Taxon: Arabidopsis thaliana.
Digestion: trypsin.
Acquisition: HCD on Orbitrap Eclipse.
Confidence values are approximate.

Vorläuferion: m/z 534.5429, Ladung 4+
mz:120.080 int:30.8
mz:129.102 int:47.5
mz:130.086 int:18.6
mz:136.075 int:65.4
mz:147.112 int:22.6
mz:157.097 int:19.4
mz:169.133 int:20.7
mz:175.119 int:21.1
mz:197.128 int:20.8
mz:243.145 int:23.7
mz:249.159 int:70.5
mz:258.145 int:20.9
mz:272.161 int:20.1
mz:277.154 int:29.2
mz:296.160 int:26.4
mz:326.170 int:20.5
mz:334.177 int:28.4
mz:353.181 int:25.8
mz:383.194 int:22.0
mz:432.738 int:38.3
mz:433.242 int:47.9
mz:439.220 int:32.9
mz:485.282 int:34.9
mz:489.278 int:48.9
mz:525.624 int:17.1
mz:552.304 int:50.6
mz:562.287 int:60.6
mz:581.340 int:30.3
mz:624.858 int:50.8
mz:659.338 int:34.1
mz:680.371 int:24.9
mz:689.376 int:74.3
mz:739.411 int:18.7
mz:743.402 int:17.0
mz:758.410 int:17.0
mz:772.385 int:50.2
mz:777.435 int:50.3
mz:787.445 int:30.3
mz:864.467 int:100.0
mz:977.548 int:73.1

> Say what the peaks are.
y1 at 147.112, y8 at 777.435, y9 at 864.467, y9(2+) at 432.738, y10 at 977.548, y10(2+) at 489.278, y12(2+) at 581.340, y13(2+) at 624.858, y14(2+) at 689.376, y16(2+) at 787.445, b2 at 277.154, b3 at 334.177, b4 at 433.242, b5 at 562.287, b6 at 659.338, b7 at 758.410, y1-H2O at 129.102, y1-NH3 at 130.086, y14-H2O(2+) at 680.371, a2 at 249.159, internal-GV at 157.097, internal-PV-CO at 169.133, internal-PV at 197.128, internal-GGK at 243.145, internal-LSG at 258.145, internal-SAI at 272.161, internal-VEP at 326.170, internal-GVEP at 383.194, Y immonium at 136.075

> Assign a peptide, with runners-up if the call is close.
LYGVEPVESAILSGGKPGPHK
Certainty: high

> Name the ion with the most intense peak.
m/z 864.467 is identified as y9, representing the last 9 residues (SGGKPGPHK), charge 1+.

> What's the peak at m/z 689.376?
The m/z 689.376 peak is y14(2+), meaning the last 14 residues (ESAILSGGKPGPHK), charge 2+.

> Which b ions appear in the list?
b2, b3, b4, b5, b6 and b7.